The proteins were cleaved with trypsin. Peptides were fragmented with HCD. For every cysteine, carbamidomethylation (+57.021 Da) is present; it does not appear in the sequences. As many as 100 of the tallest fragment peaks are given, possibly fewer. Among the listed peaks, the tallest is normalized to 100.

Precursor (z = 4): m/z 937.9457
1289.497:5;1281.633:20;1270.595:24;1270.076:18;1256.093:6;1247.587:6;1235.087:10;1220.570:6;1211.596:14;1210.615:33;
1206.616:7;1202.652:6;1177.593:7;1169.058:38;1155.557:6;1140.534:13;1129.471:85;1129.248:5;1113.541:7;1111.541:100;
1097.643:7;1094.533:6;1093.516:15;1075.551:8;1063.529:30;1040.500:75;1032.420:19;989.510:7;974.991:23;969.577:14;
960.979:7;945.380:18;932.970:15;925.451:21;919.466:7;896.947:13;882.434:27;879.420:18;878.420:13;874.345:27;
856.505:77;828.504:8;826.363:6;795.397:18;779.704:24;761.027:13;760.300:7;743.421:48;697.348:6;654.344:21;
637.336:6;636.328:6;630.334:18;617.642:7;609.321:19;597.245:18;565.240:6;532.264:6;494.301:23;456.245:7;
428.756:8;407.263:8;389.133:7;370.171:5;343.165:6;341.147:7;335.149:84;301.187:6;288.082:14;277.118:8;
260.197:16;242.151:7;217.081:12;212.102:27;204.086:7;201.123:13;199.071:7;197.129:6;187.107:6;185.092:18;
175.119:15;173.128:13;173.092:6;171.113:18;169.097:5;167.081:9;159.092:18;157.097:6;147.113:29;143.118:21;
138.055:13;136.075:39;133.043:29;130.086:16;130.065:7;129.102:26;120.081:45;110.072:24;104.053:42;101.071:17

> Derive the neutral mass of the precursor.
That works out to 3747.754 Da: (m/z − 1.00728) × 4.

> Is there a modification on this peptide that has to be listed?
Nope.

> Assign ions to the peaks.
| m/z | ion |
|---|---|
| 104.053 | Imm-M |
| 110.072 | Imm-H |
| 120.081 | Imm-F |
| 129.102 | y1-H2O |
| 130.086 | y1-NH3 |
| 133.043 | Imm-C(cam) |
| 143.118 | internal-LG-CO |
| 147.113 | y1 |
| 157.097 | internal-GV |
| 159.092 | Imm-W |
| 169.097 | internal-VS-H2O |
| 171.113 | internal-LG |
| 173.092 | internal-AT |
| 173.128 | internal-VT-CO |
| 187.107 | internal-VS |
| 199.071 | internal-TD-H2O |
| 201.123 | internal-VT |
| 217.081 | internal-TD |
| 242.151 | internal-LAG |
| 260.197 | y2 |
| 288.082 | internal-DDG |
| 407.263 | y3 |
| 494.301 | y4 |
| 532.264 | b11 2+ |
| 609.321 | y5 |
| 779.704 | b23 3+ |
| 795.397 | y6 |
| 882.434 | y7 |
| 896.947 | b17 2+ |
| 925.451 | b18 2+ |
| 974.991 | b19 2+ |
| 1040.500 | y9 |
| 1063.529 | b11 |
| 1093.516 | y31 3+ |
| 1094.533 | y10-NH3 |
| 1111.541 | y10 |
| 1140.534 | b22 2+ |
| 1169.058 | b23 2+ |
| 1177.593 | b12 |
| 1210.615 | y11 |
| 1270.076 | b25 2+ |
| 1281.633 | y12 |

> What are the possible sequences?
ADRAGVLAGHDNRVSCLGVTDDGMAVATGSWDSFLK 0.99